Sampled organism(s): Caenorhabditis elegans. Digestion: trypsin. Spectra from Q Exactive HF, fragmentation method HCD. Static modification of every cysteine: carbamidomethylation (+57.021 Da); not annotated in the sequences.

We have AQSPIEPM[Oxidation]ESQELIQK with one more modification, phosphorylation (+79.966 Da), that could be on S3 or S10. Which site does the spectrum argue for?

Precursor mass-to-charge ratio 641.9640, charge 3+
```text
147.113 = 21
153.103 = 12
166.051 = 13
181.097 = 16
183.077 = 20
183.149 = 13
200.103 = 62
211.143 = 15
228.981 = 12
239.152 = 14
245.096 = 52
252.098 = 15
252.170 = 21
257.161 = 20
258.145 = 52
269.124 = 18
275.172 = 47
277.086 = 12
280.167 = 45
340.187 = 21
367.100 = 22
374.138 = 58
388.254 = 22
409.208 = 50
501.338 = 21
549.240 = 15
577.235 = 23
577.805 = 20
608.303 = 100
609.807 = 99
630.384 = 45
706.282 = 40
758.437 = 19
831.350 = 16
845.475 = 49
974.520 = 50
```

On the basis of y(10)++ at 609.807, y(7) at 845.475 and y(8) at 974.520, the site that fits is S3, not S10. AQS[Phospho]PIEPM[Oxidation]ESQELIQK, with S3 as the site.

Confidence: almost certain, 99%
Peak labels: y(1) = 147.113, b(2)-NH3 = 183.077, int. PI-CO = 183.149, b(2) = 200.103, int. PI = 211.143, int. PM[Oxidation] = 245.096, y(2)-H2O = 257.161, y(2)-NH3 = 258.145, b(3)-H3PO4 = 269.124, y(2) = 275.172, int. M[Oxidation]E = 277.086, int. PIE = 340.187, b(3) = 367.100, int. EPM[Oxidation] = 374.138, y(3) = 388.254, y(4) = 501.338, a(5) = 549.240, b(5) = 577.235, y(10)-CH4SO++ = 577.805, b(6)-H3PO4 = 608.303, y(10)++ = 609.807, y(5) = 630.384, b(6) = 706.282, y(6) = 758.437, y(7) = 845.475, y(8) = 974.520